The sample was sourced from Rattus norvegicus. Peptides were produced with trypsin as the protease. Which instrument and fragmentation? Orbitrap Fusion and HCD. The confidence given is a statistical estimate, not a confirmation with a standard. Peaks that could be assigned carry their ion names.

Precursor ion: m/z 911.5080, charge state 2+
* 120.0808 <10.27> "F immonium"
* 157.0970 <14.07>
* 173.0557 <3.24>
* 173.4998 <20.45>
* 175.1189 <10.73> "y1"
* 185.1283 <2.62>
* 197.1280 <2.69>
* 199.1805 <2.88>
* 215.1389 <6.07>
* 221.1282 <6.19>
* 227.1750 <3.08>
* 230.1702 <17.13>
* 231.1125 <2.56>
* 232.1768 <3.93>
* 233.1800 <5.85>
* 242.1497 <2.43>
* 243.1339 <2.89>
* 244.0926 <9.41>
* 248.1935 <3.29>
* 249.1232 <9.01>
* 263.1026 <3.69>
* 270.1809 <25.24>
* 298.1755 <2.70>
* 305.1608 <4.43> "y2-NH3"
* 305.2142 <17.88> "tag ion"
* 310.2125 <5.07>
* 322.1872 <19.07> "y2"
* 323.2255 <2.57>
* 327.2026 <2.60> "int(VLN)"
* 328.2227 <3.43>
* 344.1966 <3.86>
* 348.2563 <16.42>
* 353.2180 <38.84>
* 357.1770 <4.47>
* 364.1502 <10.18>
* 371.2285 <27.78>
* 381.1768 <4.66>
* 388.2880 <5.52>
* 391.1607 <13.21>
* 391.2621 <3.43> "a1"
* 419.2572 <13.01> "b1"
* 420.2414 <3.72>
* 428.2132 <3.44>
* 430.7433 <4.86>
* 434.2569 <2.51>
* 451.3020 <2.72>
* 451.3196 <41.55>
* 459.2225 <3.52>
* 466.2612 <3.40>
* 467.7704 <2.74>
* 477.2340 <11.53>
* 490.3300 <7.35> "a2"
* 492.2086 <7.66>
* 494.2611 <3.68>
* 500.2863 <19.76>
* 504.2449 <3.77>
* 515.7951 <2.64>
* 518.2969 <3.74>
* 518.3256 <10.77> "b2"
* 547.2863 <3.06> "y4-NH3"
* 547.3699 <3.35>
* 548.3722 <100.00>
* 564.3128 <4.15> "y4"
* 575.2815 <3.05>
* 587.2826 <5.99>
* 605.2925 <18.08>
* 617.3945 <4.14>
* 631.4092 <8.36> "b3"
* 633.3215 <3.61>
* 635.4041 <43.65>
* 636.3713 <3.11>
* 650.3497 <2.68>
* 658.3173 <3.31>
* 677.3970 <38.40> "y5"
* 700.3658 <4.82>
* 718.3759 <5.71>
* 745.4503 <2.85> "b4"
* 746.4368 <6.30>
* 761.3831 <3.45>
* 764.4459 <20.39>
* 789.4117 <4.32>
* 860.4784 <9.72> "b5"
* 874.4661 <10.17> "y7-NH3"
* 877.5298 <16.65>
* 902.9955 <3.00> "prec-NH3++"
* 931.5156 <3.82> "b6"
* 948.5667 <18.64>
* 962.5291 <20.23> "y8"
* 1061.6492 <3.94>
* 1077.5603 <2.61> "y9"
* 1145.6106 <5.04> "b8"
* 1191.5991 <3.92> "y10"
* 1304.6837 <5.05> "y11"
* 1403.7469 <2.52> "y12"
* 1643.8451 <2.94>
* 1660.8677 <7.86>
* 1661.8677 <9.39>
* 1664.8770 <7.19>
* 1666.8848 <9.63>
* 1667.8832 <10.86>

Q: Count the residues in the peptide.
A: 13 residues.

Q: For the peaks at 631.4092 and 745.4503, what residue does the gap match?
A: The peaks are 114.0411 apart, matching asparagine (N) with residue mass 114.0429.

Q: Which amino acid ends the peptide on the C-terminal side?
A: The residue is arginine (R).

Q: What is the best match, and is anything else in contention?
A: [+304.2071]-NVLNDAVDLLEFR
Confidence: 99%

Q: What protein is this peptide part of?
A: Intraflagellar transport protein 80 homolog (Ift80, Q66HB3), residues 322 to 334.

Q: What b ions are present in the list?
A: b1, b2, b3, b4, b5, b6 and b8.